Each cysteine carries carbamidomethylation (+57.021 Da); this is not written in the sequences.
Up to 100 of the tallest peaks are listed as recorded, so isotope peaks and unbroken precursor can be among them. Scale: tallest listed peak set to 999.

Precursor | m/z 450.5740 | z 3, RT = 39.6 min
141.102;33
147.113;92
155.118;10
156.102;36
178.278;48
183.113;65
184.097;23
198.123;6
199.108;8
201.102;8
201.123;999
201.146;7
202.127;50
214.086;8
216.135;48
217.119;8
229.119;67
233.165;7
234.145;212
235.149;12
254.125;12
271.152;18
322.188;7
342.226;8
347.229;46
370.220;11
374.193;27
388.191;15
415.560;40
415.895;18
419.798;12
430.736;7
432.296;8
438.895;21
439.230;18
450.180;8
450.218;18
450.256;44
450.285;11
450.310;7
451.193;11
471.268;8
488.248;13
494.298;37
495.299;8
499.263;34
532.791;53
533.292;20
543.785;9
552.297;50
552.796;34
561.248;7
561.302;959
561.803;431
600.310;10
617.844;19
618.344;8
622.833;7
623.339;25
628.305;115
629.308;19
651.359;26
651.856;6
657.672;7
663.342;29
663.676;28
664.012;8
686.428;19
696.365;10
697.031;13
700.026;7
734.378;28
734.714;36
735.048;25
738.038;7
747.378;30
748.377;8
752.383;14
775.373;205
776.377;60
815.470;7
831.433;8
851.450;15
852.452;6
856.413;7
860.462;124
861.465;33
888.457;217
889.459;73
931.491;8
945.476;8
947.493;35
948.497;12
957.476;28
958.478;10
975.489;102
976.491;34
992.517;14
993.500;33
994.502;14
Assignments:
147.11: y1 +K
234.15: y2 +S
347.23: y3 +L
494.30: y4 +F
623.34: y5 +E
752.38: y6 +E
851.45: y7 +V
532.79: y9++ +GR
561.30: y10++ +G
617.84: y11++ +L
229.12: b2 +DL
499.26: b5 +GGR
856.41: b8 +VEE
216.14: y2-H2O
217.12: y2-NH3
734.38: y6-H2O
552.30: y10-H2O++
201.12: a2
471.27: a5
271.15: int(GGR)
370.22: int(GGRV)
202.13: a2 13C
235.15: y2 13C
495.30: y4 13C
533.29: y9++ 13C
552.80: y10-H2O++ 13C
561.80: y10++ 13C
618.34: y11++ 13C
852.45: y7 13C
Candidates:
1. DLGGRVEEFLSK | very strong, 99%
PTMs: none; Molecular formula: C59H96N16O20; Mass error: +1.1 ppm; Bonds covered: 10 of 11; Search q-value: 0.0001; Stretches of unproven order: G4-R5

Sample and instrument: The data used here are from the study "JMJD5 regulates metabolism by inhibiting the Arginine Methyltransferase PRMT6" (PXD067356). Species listed for the study: Homo sapiens and Mus musculus. Recorded for this sample: genotype: JMJD5 wild type. The protease used was trypsin. Precursors were fragmented using HCD; instrument: Orbitrap Fusion Lumos.